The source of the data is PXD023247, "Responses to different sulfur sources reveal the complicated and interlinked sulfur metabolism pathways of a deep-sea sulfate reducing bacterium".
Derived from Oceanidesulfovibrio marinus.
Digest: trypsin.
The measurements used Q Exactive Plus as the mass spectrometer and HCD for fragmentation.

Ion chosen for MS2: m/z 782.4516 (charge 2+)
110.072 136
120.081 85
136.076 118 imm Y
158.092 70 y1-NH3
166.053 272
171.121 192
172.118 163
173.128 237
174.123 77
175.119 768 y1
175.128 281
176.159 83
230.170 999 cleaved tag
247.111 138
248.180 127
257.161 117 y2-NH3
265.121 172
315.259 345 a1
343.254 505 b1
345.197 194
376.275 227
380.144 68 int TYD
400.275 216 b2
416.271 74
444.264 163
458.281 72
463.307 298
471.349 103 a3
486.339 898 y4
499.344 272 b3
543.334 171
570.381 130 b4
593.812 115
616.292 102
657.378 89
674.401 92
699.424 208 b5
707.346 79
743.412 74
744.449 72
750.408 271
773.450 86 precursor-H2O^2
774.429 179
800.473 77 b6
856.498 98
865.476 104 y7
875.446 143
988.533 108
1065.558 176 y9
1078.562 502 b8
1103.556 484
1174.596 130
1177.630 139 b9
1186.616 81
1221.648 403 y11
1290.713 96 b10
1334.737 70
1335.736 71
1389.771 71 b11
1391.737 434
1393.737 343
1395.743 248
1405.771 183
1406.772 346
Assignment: (tmt)-IGVAETYDVLVR
Assignment confidence: confident, 99%
Mods: a TMT 6/10/11-plex tag on the N-terminus
Molecular formula: C68[13C]4H119N16[15N]O21
Theoretical neutral mass: 1562.8871 Da
Mass error: +1.0 ppm
Source protein: Copper resistance system multicopper oxidase (E8L03_02415, A0ABX6NDL7)
Protein positions: 315-326
Protein's organism: Oceanidesulfovibrio marinus
Observed mass: 1562.889 Da